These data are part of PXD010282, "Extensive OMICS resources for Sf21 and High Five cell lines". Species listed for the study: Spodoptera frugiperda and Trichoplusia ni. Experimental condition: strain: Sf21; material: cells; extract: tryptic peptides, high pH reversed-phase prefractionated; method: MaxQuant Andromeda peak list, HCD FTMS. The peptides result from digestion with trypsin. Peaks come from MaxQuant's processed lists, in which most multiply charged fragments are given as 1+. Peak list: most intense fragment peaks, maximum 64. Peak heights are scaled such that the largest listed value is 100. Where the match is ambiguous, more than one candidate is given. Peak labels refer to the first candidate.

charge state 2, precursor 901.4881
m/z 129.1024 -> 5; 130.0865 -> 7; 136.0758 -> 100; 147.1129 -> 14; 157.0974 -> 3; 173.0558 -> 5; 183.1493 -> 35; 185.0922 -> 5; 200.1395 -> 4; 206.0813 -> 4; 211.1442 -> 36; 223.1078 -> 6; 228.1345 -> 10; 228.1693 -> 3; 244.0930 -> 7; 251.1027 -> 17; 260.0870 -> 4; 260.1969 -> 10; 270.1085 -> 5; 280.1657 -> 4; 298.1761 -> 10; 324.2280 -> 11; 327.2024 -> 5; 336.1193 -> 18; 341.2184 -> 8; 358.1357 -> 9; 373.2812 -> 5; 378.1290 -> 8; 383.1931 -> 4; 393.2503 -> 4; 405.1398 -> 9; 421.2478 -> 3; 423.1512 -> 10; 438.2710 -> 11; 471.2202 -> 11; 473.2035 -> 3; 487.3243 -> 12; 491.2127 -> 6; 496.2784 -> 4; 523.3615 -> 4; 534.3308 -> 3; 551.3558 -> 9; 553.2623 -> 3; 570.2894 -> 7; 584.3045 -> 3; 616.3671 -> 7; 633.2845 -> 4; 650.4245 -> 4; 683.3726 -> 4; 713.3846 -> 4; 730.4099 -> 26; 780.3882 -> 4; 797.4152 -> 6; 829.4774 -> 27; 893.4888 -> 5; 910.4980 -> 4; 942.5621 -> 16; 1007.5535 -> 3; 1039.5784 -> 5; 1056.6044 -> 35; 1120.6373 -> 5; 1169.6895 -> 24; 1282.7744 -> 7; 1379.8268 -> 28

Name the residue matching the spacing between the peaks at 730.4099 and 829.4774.
The distance between the peaks is 99.0675, which fits the residue mass of valine (V), 99.0684.

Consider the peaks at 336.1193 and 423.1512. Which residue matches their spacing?
The match is serine (S): gap 87.0319, residue mass 87.0320.

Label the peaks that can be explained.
{"129.1024": "y1-18", "130.0865": "y1-17", "136.0758": "Imm-Y", "147.1129": "y1", "157.0974": "int SP-28", "173.0558": "b2", "183.1493": "int PL-28", "185.0922": "int SP", "200.1395": "int LN-28", "211.1442": "int PL", "223.1078": "int YS-28", "228.1345": "int LN", "244.0930": "int NE", "251.1027": "int YS", "260.1969": "y2", "280.1657": "int SPL-18", "298.1761": "int SPL", "324.2280": "int PLL", "327.2024": "int NLV", "336.1193": "b3", "341.2184": "int LLN", "358.1357": "int NEN", "373.2812": "y3", "405.1398": "b4-18", "423.1512": "b4", "438.2710": "int PLLN", "471.2202": "int NENL", "487.3243": "y4", "551.3558": "int PLLNL", "616.3671": "y5", "633.2845": "b6", "650.4245": "int PLLNLV", "713.3846": "y6-17", "730.4099": "y6", "829.4774": "y7", "942.5621": "y8", "1039.5784": "y9-17", "1056.6044": "y9", "1169.6895": "y10", "1282.7744": "y11", "1379.8268": "y12"}

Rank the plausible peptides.
- GDYSPLLNLVNENLIK (prob. 0.99)

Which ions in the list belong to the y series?
y1, y2, y3, y4, y5, y6, y7, y8, y9, y10, y11 and y12.

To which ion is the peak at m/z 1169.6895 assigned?
m/z 1169.6895 represents y10, namely the last 10 residues (LNLVNENLIK), charge 1+.

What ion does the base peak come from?
At m/z 136.0758: Imm-Y, corresponding to the immonium ion of tyrosine.